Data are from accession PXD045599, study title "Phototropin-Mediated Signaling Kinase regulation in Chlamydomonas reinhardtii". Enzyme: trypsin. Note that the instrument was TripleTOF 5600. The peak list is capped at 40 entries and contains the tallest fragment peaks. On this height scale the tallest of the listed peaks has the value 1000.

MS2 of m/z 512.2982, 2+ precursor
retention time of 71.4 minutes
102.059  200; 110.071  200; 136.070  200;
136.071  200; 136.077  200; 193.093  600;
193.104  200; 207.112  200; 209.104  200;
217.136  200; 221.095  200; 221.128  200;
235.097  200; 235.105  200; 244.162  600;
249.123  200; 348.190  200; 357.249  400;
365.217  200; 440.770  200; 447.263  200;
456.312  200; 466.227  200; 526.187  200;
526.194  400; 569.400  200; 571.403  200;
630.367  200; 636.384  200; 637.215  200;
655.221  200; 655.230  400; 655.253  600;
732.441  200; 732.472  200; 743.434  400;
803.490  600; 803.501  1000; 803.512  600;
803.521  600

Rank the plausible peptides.
GYAYLVLPK [0.99]

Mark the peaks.
y7 803.501; y2 244.162; y3 357.249; imm. Y 136.077; b2 221.095; AYL internal 348.190; y4 456.312; y5 569.400; y6 732.472

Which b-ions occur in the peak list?
b2.

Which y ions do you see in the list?
y2, y3, y4, y5, y6 and y7.

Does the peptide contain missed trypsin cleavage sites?
None present.